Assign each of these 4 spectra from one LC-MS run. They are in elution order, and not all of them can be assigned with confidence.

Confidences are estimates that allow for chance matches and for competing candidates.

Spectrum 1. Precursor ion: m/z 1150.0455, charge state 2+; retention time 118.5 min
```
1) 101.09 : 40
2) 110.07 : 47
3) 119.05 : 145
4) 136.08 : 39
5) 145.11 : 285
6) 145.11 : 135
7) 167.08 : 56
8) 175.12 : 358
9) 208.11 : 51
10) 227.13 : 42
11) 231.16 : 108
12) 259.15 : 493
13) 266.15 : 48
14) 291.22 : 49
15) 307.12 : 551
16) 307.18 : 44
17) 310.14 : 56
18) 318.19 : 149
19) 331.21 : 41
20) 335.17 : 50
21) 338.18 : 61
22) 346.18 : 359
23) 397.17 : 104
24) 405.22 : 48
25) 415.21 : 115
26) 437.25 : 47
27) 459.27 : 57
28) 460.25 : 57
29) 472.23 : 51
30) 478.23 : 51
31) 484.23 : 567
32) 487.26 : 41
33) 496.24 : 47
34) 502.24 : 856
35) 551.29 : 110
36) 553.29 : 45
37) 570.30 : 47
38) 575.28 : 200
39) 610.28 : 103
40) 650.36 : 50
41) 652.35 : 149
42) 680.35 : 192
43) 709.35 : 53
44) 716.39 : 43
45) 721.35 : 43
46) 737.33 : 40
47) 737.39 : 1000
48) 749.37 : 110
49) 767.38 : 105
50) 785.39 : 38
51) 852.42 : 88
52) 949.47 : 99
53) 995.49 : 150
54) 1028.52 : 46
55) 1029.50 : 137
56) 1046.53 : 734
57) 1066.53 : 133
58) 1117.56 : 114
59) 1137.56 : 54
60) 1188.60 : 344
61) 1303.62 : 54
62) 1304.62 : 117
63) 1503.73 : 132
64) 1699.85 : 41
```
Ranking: {"[iTRAQ4plex]-NSSS[Phospho]PVSLDAAPPDSVNVYR": "likely, 75%", "[iTRAQ4plex]-NSS[Phospho]SPVSLDAAPPDSVNVYR": "long shot, 25%"}
The peaks do not settle the modification site.
Annotated peaks, assuming the first:
```
1) 101.09 : 40 <unassigned>
2) 110.07 : 47 <unassigned>
3) 119.05 : 145 <unassigned>
4) 136.08 : 39 <imm. Y>
5) 145.11 : 285 <tag ion>
6) 145.11 : 135 <unassigned>
7) 167.08 : 56 <unassigned>
8) 175.12 : 358 <y1>
9) 208.11 : 51 <unassigned>
10) 227.13 : 42 <unassigned>
11) 231.16 : 108 <a1>
12) 259.15 : 493 <b1>
13) 266.15 : 48 <internal APP>
14) 291.22 : 49 <unassigned>
15) 307.12 : 551 <unassigned>
16) 307.18 : 44 <unassigned>
17) 310.14 : 56 <internal PPD>
18) 318.19 : 149 <a2>
19) 331.21 : 41 <unassigned>
20) 335.17 : 50 <unassigned>
21) 338.18 : 61 <y2>
22) 346.18 : 359 <b2>
23) 397.17 : 104 <internal PPDS>
24) 405.22 : 48 <a3>
25) 415.21 : 115 <b3-H2O>
26) 437.25 : 47 <y3>
27) 459.27 : 57 <unassigned>
28) 460.25 : 57 <unassigned>
29) 472.23 : 51 <unassigned>
30) 478.23 : 51 <unassigned>
31) 484.23 : 567 <unassigned>
32) 487.26 : 41 <unassigned>
33) 496.24 : 47 <internal PPDSV>
34) 502.24 : 856 <b4-H3PO4>
35) 551.29 : 110 <y4>
36) 553.29 : 45 <unassigned>
37) 570.30 : 47 <unassigned>
38) 575.28 : 200 <unassigned>
39) 610.28 : 103 <internal PPDSVN>
40) 650.36 : 50 <y5>
41) 652.35 : 149 <unassigned>
42) 680.35 : 192 <unassigned>
43) 709.35 : 53 <unassigned>
44) 716.39 : 43 <unassigned>
45) 721.35 : 43 <unassigned>
46) 737.33 : 40 <unassigned>
47) 737.39 : 1000 <y6>
48) 749.37 : 110 <unassigned>
49) 767.38 : 105 <unassigned>
50) 785.39 : 38 <b7-H3PO4>
51) 852.42 : 88 <y7>
52) 949.47 : 99 <y8>
53) 995.49 : 150 <unassigned>
54) 1028.52 : 46 <y9-H2O>
55) 1029.50 : 137 <y9-NH3>
56) 1046.53 : 734 <y9>
57) 1066.53 : 133 <unassigned>
58) 1117.56 : 114 <y10>
59) 1137.56 : 54 <unassigned>
60) 1188.60 : 344 <y11>
61) 1303.62 : 54 <y12>
62) 1304.62 : 117 <unassigned>
63) 1503.73 : 132 <y14>
64) 1699.85 : 41 <y16>
```

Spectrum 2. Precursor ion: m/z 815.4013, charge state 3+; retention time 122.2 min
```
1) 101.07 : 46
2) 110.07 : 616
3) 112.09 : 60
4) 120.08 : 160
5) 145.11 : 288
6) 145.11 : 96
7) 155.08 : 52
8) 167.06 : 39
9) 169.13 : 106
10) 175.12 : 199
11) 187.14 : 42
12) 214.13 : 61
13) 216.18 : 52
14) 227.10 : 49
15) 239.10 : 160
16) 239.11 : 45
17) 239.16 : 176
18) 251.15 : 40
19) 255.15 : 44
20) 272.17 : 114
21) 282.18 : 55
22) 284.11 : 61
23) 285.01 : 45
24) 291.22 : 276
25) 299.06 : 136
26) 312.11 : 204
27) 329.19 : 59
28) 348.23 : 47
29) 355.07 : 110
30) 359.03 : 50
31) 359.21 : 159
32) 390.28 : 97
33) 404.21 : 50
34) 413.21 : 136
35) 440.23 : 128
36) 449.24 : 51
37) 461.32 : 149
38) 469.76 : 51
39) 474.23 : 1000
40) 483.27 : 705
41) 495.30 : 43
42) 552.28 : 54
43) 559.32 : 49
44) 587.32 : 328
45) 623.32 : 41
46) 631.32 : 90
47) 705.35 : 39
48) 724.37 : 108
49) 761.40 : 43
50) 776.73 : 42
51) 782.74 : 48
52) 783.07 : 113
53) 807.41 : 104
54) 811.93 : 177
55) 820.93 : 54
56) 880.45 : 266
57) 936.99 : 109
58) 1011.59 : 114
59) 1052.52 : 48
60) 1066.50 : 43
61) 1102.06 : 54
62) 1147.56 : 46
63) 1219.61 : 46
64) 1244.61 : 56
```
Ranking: {"[iTRAQ4plex]-VDDLHTLFPVADRNGS[Phospho]PGGPR": "near certain, 99%"}
Bonds covered: 10 of 20
Annotated peaks:
```
1) 101.07 : 46 <unassigned>
2) 110.07 : 616 <imm. H>
3) 112.09 : 60 <imm. R-NH3>
4) 120.08 : 160 <imm. F>
5) 145.11 : 288 <tag ion>
6) 145.11 : 96 <unassigned>
7) 155.08 : 52 <internal PG>
8) 167.06 : 39 <unassigned>
9) 169.13 : 106 <unassigned>
10) 175.12 : 199 <y1>
11) 187.14 : 42 <unassigned>
12) 214.13 : 61 <unassigned>
13) 216.18 : 52 <a1>
14) 227.10 : 49 <unassigned>
15) 239.10 : 160 <unassigned>
16) 239.11 : 45 <internal HT>
17) 239.16 : 176 <unassigned>
18) 251.15 : 40 <internal LH>
19) 255.15 : 44 <y2-NH3>
20) 272.17 : 114 <y2>
21) 282.18 : 55 <unassigned>
22) 284.11 : 61 <unassigned>
23) 285.01 : 45 <unassigned>
24) 291.22 : 276 <unassigned>
25) 299.06 : 136 <unassigned>
26) 312.11 : 204 <unassigned>
27) 329.19 : 59 <y3>
28) 348.23 : 47 <unassigned>
29) 355.07 : 110 <unassigned>
30) 359.03 : 50 <unassigned>
31) 359.21 : 159 <b2>
32) 390.28 : 97 <unassigned>
33) 404.21 : 50 <b6-H2O^2>
34) 413.21 : 136 <b6^2>
35) 440.23 : 128 <y9-H3PO4^2>
36) 449.24 : 51 <unassigned>
37) 461.32 : 149 <unassigned>
38) 469.76 : 51 <b7^2>
39) 474.23 : 1000 <b3>
40) 483.27 : 705 <y5>
41) 495.30 : 43 <unassigned>
42) 552.28 : 54 <unassigned>
43) 559.32 : 49 <a4>
44) 587.32 : 328 <b4>
45) 623.32 : 41 <unassigned>
46) 631.32 : 90 <y13-H3PO4^2>
47) 705.35 : 39 <unassigned>
48) 724.37 : 108 <b5>
49) 761.40 : 43 <y15-H3PO4^2>
50) 776.73 : 42 <unassigned>
51) 782.74 : 48 <parent-H3PO4^3>
52) 783.07 : 113 <parent-H3PO4^3 isotope>
53) 807.41 : 104 <b6-H2O>
54) 811.93 : 177 <y16-H3PO4^2>
55) 820.93 : 54 <unassigned>
56) 880.45 : 266 <y17-H3PO4^2>
57) 936.99 : 109 <y18-H3PO4^2>
58) 1011.59 : 114 <unassigned>
59) 1052.52 : 48 <unassigned>
60) 1066.50 : 43 <unassigned>
61) 1102.06 : 54 <unassigned>
62) 1147.56 : 46 <unassigned>
63) 1219.61 : 46 <unassigned>
64) 1244.61 : 56 <unassigned>
```

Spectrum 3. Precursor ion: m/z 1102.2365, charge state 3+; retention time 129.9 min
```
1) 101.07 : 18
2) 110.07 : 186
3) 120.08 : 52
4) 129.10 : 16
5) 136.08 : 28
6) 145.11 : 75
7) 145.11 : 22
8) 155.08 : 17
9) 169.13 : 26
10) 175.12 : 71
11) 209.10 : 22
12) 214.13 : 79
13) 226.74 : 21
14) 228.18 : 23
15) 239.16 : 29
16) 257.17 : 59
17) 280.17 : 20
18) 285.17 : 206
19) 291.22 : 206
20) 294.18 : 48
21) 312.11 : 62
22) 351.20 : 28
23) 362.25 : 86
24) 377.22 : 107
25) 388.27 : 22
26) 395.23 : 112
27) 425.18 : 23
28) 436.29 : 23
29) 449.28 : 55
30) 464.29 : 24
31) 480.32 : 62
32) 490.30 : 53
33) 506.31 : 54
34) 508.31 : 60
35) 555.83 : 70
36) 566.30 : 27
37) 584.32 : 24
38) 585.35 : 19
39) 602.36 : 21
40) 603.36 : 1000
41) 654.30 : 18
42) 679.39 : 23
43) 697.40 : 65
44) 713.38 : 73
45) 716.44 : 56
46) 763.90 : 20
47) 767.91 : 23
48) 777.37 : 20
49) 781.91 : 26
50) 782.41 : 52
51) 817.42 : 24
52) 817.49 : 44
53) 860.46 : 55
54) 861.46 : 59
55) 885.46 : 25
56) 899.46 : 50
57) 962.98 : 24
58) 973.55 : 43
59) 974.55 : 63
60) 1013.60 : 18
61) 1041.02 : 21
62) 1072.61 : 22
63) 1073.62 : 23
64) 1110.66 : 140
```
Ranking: {"[iTRAQ4plex]-S[Phospho]APTTLYLVHTDHAYQATPPVTIPGSAK[iTRAQ4plex]": "near certain, 99%"}
Bonds covered: 10 of 27
Annotated peaks:
```
1) 101.07 : 18 <imm. Q>
2) 110.07 : 186 <imm. H>
3) 120.08 : 52 <unassigned>
4) 129.10 : 16 <unassigned>
5) 136.08 : 28 <imm. Y>
6) 145.11 : 75 <tag ion>
7) 145.11 : 22 <unassigned>
8) 155.08 : 17 <internal PG>
9) 169.13 : 26 <unassigned>
10) 175.12 : 71 <unassigned>
11) 209.10 : 22 <internal HA>
12) 214.13 : 79 <unassigned>
13) 226.74 : 21 <unassigned>
14) 228.18 : 23 <unassigned>
15) 239.16 : 29 <unassigned>
16) 257.17 : 59 <unassigned>
17) 280.17 : 20 <unassigned>
18) 285.17 : 206 <b2-H3PO4>
19) 291.22 : 206 <y1>
20) 294.18 : 48 <internal PPV>
21) 312.11 : 62 <b1>
22) 351.20 : 28 <unassigned>
23) 362.25 : 86 <y2>
24) 377.22 : 107 <unassigned>
25) 388.27 : 22 <unassigned>
26) 395.23 : 112 <internal TPPV>
27) 425.18 : 23 <internal TDHA>
28) 436.29 : 23 <unassigned>
29) 449.28 : 55 <y3>
30) 464.29 : 24 <unassigned>
31) 480.32 : 62 <unassigned>
32) 490.30 : 53 <unassigned>
33) 506.31 : 54 <y4>
34) 508.31 : 60 <internal PPVTI>
35) 555.83 : 70 <y10^2>
36) 566.30 : 27 <unassigned>
37) 584.32 : 24 <b5-H3PO4>
38) 585.35 : 19 <y5-H2O>
39) 602.36 : 21 <unassigned>
40) 603.36 : 1000 <y5>
41) 654.30 : 18 <unassigned>
42) 679.39 : 23 <unassigned>
43) 697.40 : 65 <b6-H3PO4>
44) 713.38 : 73 <b12-H3PO4^2>
45) 716.44 : 56 <y6>
46) 763.90 : 20 <unassigned>
47) 767.91 : 23 <unassigned>
48) 777.37 : 20 <b6-H2O>
49) 781.91 : 26 <b13-H3PO4^2>
50) 782.41 : 52 <unassigned>
51) 817.42 : 24 <b14-H3PO4^2>
52) 817.49 : 44 <y7>
53) 860.46 : 55 <b7-H3PO4>
54) 861.46 : 59 <b7-H3PO4 isotope>
55) 885.46 : 25 <unassigned>
56) 899.46 : 50 <unassigned>
57) 962.98 : 24 <b16-H3PO4^2>
58) 973.55 : 43 <b8-H3PO4>
59) 974.55 : 63 <unassigned>
60) 1013.60 : 18 <y9>
61) 1041.02 : 21 <unassigned>
62) 1072.61 : 22 <b9-H3PO4>
63) 1073.62 : 23 <b9-H3PO4 isotope>
64) 1110.66 : 140 <y10>
```

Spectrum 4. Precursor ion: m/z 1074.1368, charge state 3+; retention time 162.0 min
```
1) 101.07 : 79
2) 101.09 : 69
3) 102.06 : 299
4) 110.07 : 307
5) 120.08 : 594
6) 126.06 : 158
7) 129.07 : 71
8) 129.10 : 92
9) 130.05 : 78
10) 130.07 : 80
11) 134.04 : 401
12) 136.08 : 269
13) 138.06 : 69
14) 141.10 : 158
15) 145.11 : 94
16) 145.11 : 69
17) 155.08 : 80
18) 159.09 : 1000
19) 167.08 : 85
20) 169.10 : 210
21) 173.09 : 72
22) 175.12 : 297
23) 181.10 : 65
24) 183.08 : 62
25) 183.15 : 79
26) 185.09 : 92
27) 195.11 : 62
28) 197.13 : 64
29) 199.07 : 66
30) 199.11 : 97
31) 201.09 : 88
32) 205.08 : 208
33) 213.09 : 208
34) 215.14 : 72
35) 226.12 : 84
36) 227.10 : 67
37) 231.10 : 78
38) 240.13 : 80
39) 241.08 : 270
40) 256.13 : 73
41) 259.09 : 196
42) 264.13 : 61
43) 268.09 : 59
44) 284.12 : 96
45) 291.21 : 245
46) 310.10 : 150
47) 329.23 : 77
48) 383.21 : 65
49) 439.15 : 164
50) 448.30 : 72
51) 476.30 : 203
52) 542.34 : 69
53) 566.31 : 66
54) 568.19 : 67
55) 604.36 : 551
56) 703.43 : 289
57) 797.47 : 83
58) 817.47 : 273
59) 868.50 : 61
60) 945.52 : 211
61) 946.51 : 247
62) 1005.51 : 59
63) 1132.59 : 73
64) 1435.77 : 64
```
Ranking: {"[iTRAQ4plex]-ALFQVNQWLTWLETAEEEES[Phospho]EEEAD": "toss-up, 45%", "[iTRAQ4plex]-ALFQVNQWLT[Phospho]WLETAEEEESEEEAD": "long shot, 30%", "[iTRAQ4plex]-ALFQVNQWLTWLET[Phospho]AEEEESEEEAD": "long shot, 15%"}
The peaks do not settle the modification site.
Annotated peaks, assuming the first:
```
1) 101.07 : 79 <imm. Q>
2) 101.09 : 69 <unassigned>
3) 102.06 : 299 <imm. E>
4) 110.07 : 307 <unassigned>
5) 120.08 : 594 <imm. F>
6) 126.06 : 158 <unassigned>
7) 129.07 : 71 <unassigned>
8) 129.10 : 92 <unassigned>
9) 130.05 : 78 <unassigned>
10) 130.07 : 80 <unassigned>
11) 134.04 : 401 <y1>
12) 136.08 : 269 <unassigned>
13) 138.06 : 69 <unassigned>
14) 141.10 : 158 <unassigned>
15) 145.11 : 94 <tag ion>
16) 145.11 : 69 <unassigned>
17) 155.08 : 80 <unassigned>
18) 159.09 : 1000 <imm. W>
19) 167.08 : 85 <unassigned>
20) 169.10 : 210 <unassigned>
21) 173.09 : 72 <unassigned>
22) 175.12 : 297 <unassigned>
23) 181.10 : 65 <unassigned>
24) 183.08 : 62 <unassigned>
25) 183.15 : 79 <unassigned>
26) 185.09 : 92 <unassigned>
27) 195.11 : 62 <unassigned>
28) 197.13 : 64 <unassigned>
29) 199.07 : 66 <unassigned>
30) 199.11 : 97 <unassigned>
31) 201.09 : 88 <unassigned>
32) 205.08 : 208 <y2>
33) 213.09 : 208 <unassigned>
34) 215.14 : 72 <unassigned>
35) 226.12 : 84 <unassigned>
36) 227.10 : 67 <unassigned>
37) 231.10 : 78 <unassigned>
38) 240.13 : 80 <unassigned>
39) 241.08 : 270 <unassigned>
40) 256.13 : 73 <unassigned>
41) 259.09 : 196 <unassigned>
42) 264.13 : 61 <unassigned>
43) 268.09 : 59 <unassigned>
44) 284.12 : 96 <unassigned>
45) 291.21 : 245 <unassigned>
46) 310.10 : 150 <unassigned>
47) 329.23 : 77 <b2>
48) 383.21 : 65 <unassigned>
49) 439.15 : 164 <unassigned>
50) 448.30 : 72 <a3>
51) 476.30 : 203 <b3>
52) 542.34 : 69 <unassigned>
53) 566.31 : 66 <unassigned>
54) 568.19 : 67 <unassigned>
55) 604.36 : 551 <b4>
56) 703.43 : 289 <b5>
57) 797.47 : 83 <unassigned>
58) 817.47 : 273 <b6>
59) 868.50 : 61 <unassigned>
60) 945.52 : 211 <b7>
61) 946.51 : 247 <unassigned>
62) 1005.51 : 59 <unassigned>
63) 1132.59 : 73 <unassigned>
64) 1435.77 : 64 <unassigned>
```

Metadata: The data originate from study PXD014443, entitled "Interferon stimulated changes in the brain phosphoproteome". Sample source (organism): Mus musculus. Urea/thiourea lysis, reduction/alkylation, trypsin digestion, 4-plex iTRAQ labelling, phosphopeptide enrichment into single, multi and non-phosphorylated pools, offline HILIC fractionation (10 fractions), DDA on Q Exactive Plus. Recorded for this sample: material: primary astrocytes; extract: singly phosphorylated peptides; fraction: 2. Digestion: trypsin.